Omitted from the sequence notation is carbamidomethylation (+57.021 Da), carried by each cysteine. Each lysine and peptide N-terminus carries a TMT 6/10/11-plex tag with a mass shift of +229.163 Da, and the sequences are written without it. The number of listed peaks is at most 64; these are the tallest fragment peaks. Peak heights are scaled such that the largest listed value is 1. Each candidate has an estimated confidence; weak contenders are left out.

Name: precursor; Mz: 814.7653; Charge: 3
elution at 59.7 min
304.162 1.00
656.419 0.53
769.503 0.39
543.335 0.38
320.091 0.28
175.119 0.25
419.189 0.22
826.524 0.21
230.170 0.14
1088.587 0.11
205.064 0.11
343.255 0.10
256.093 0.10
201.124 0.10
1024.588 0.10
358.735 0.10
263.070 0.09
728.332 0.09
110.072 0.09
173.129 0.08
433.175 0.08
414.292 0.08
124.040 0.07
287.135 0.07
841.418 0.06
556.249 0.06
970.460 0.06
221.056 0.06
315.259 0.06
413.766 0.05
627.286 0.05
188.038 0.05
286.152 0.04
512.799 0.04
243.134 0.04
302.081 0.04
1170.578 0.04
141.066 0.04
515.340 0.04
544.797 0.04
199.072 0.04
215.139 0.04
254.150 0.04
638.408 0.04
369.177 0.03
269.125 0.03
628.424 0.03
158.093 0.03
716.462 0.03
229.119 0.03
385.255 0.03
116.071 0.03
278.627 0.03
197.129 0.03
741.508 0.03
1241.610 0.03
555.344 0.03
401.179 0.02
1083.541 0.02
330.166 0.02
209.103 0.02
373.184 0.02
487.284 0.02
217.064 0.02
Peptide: IAELLGM[+15.9949]DLASLEITAHN[+0.9840]ER (high, 99%)
Modified residues: oxidation on M7 and deamidation on N18 | Molecular formula: C102[13C]4H177N26[15N]O36S | Calculated mass: 2441.2675 Da | Precursor error: +2.7 ppm | Share of listed intensity explained: 86% | Cleavages seen: 18 of 19 | Precursor neutral mass: 2441.274 Da
Peak annotations: 110.072 H immonium, 158.093 y1-NH3, 173.129 SL-CO internal, 175.119 y1, 197.129 IT-H2O internal, 201.124 SL internal, 205.064 GM[+15.9949] internal, 209.103 AH internal, 215.139 IT internal, 229.119 DL internal, 230.170 cleaved tag, 243.134 EL internal, 263.070 M[+15.9949]D internal, 278.627 y4(2+), 286.152 y2-H2O, 287.135 y2-NH3, 304.162 y2, 315.259 a1, 320.091 GM[+15.9949]D internal, 330.166 SLE internal, 343.255 b1, 401.179 y3-H2O, 414.292 b2, 419.189 y3, 433.175 LGM[+15.9949]D internal, 515.340 a3, 543.335 b3, 556.249 y4, 627.286 y5, 628.424 a4, 638.408 b4-H2O, 656.419 b4, 728.332 y6, 741.508 a5, 769.503 b5, 826.524 b6, 841.418 y7, 970.460 y8, 1024.588 b8-CH4SO, 1083.541 y9, 1088.587 b8, 1170.578 y10, 1241.610 y11

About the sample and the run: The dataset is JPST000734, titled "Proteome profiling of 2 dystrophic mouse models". The sample was sourced from Mus musculus. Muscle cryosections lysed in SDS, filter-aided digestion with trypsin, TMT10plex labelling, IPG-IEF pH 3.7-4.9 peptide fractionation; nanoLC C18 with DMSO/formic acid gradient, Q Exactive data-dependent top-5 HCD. Sample details: strain: C57BL/6 background; material: tibialis anterior muscle; health: mixed: healthy and Duchenne muscular dystrophy models; multiplexed genotypes: wild type, mdx, mdx52 (3 mice each); fraction: IEF fraction 17. Proteolysis: trypsin. Fragmentation: HCD; instrument: Q Exactive.